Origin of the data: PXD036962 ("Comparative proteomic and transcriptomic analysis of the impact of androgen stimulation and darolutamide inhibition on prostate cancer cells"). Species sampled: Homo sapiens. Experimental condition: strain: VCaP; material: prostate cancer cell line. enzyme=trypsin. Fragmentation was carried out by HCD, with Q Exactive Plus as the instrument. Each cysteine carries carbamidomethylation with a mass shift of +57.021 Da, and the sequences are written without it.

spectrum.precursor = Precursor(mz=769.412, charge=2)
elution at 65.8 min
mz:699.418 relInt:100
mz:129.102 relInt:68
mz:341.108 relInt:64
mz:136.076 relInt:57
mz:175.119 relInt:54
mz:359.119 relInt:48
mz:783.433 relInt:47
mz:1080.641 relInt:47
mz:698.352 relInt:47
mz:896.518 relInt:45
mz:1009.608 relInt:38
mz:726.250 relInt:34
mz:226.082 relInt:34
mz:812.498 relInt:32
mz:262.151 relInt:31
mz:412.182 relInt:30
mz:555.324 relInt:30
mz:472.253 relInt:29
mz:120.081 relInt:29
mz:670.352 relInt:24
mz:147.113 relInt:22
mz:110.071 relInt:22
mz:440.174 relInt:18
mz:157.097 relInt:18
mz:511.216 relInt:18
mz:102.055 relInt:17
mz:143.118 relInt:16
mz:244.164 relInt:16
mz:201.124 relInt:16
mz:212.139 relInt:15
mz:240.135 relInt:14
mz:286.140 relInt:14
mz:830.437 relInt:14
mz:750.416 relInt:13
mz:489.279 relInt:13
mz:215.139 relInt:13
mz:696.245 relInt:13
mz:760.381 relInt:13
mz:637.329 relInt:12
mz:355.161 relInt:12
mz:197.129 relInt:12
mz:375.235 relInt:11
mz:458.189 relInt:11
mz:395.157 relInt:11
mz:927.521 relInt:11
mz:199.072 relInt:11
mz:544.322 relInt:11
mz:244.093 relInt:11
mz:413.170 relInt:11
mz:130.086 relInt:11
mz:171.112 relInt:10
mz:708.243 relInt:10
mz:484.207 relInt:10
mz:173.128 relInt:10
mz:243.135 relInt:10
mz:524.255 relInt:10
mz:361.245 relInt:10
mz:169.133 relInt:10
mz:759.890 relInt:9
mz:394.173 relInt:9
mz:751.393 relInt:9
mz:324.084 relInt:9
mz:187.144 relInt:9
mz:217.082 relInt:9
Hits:
  ENDVALIIDGHTLK - high
Modifications: none
Elemental formula: C67H112N18O23
Explained intensity: 41%
Backbone bonds with an ion: 10 of 13
Protein match: Phospholipid-transporting ATPase IB (ATP8A2, Q9NTI2)
Position in protein: 757-770
Observed mass: 1536.809 Da
Peak annotations:
102.055,a1
110.071,imm H
129.102,y1-H2O
130.086,y1-NH3
147.113,y1
226.082,b2-H2O
244.093,b2
286.140,DVA internal
341.108,b3-H2O
359.119,b3
361.245,y3
440.174,b4-H2O
458.189,b4
511.216,b5-H2O
555.324,y5
670.352,y6
783.433,y7
896.518,y8
1009.608,y9
1080.641,y10